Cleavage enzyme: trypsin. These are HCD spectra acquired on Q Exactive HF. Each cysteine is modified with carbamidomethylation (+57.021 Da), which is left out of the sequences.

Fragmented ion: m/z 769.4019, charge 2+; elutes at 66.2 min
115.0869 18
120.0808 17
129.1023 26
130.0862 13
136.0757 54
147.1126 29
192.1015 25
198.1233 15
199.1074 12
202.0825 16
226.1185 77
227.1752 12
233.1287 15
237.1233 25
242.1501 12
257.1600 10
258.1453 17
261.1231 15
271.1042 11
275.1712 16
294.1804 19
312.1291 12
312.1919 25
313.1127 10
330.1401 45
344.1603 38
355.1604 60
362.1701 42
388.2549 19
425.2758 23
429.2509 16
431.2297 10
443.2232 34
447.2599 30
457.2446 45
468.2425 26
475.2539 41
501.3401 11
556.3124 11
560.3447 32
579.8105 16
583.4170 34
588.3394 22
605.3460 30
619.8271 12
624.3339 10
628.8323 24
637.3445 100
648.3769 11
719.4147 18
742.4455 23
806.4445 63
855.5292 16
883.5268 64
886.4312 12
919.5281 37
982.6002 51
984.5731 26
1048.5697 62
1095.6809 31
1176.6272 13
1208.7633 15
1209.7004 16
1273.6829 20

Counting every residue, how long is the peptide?
Residue count: 13.

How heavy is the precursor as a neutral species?
Neutral mass: 1536.789 Da; formula: (m/z − 1.00728) × 2.

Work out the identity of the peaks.
mz,ion
129.10,y1-H2O
130.09,y1-NH3
136.08,Y immonium
147.11,y1
237.12,a2
257.16,y2-H2O
258.15,y2-NH3
275.17,y2
344.16,b3-H2O
355.16,int PQE
362.17,b3
388.25,y3
468.24,int PQEI
501.34,y4
579.81,y10-H2O++
605.35,y11-CH4SO++
628.83,y11-NH3++
637.34,y11++
648.38,y5
719.41,y6
742.45,y7-CH4SO
806.44,y7
855.53,y8-CH4SO
919.53,y8
984.57,y9-CH4SO
1048.57,y9
1176.63,y10
1273.68,y11

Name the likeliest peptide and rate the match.
* YTPQEISAM[Oxidation]ILQK (99%)